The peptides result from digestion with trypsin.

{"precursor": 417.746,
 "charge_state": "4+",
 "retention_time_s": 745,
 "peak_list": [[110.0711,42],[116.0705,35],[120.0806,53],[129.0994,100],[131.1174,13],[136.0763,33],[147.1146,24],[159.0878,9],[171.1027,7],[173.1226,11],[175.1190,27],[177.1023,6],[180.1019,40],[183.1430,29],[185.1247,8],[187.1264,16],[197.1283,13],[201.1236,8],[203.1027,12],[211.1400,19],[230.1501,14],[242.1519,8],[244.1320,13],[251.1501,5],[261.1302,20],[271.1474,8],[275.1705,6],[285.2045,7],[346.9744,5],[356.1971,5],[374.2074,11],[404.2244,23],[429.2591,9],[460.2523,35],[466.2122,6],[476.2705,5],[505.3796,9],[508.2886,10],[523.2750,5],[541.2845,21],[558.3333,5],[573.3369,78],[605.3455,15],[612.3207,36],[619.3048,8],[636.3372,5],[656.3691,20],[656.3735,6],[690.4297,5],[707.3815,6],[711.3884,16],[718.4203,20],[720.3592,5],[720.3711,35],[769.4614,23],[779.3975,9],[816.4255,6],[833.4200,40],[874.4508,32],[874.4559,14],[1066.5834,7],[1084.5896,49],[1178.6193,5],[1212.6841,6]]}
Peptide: IQITKPIYVAHTAGR [0.99]
Share of listed intensity explained: 28%; Bonds covered: 9 of 14; Neutral mass: 1666.955 Da; Cleavage: one end was not made by the enzyme
Fragment annotation: y1 +R = 175.1190 | y4 +TAG = 404.2244 | y5 +H = 541.2845 | y5 2+ = 271.1474 | y6 +A = 612.3207 | y7 +V = 711.3884 | y7 2+ = 356.1971 | y8 +Y = 874.4508 | y10 +PI = 1084.5896 | y11 +K = 1212.6841 | b2 +IQ = 242.1519 | y5-H2O = 523.2750 | y10-H2O = 1066.5834 | int PIY = 374.2074 | immonium H = 110.0711 | immonium Y = 136.0763